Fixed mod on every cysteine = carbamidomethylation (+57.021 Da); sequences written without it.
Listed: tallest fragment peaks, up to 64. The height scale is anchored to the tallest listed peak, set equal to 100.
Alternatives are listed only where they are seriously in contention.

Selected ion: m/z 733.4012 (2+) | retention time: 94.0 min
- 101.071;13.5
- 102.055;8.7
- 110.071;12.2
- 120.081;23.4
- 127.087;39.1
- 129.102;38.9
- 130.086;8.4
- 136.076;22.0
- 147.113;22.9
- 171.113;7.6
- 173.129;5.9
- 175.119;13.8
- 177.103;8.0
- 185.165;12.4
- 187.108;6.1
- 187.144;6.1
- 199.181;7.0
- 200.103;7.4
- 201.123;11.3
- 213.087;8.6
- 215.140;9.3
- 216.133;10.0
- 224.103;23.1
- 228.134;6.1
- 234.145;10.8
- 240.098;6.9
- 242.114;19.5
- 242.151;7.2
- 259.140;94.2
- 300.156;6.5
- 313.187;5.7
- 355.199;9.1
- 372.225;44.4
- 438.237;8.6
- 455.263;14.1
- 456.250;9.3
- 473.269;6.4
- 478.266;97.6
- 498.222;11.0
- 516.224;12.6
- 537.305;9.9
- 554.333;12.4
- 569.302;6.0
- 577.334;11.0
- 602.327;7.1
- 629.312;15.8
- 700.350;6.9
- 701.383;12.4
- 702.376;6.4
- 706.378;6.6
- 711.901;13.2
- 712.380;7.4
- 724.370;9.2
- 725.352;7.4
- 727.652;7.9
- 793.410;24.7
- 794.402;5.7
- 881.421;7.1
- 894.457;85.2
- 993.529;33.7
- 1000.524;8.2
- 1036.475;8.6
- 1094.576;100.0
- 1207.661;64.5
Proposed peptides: {"[Carbamyl]-SKITVTSEVPFSK": "very strong"}
Modifications: carbamylation on the N-terminus
Chemical formula: C65H108N16O22
Monoisotopic mass: 1464.7824 Da
Precursor error: +3.7 ppm
Explained intensity: 67%
Protein match: Large ribosomal subunit protein eL22 (RPL22, P35268)
Precursor neutral mass: 1464.788 Da
Order not shown by the fragments: S1-K2, P10-F11
Peaks accounted for:
102.055  imm E
120.081  imm F
129.102  y1-H2O
130.086  y1-NH3
147.113  y1
173.129  internal TV-CO
187.144  internal IT-CO
201.123  internal TV
215.140  internal IT
216.133  y2-H2O
234.145  y2
242.114  b2-NH3
259.140  b2
355.199  b3-NH3
372.225  b3
455.263  b4-H2O
456.250  b4-NH3
473.269  b4
478.266  y4
554.333  b5-H2O
577.334  y5
706.378  y6
793.410  y7
894.457  y8
993.529  y9
1094.576  y10
1207.661  y11

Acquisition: The sample is from Homo sapiens. Recorded for this sample: material: glioblastoma cell line cells. These are HCD spectra.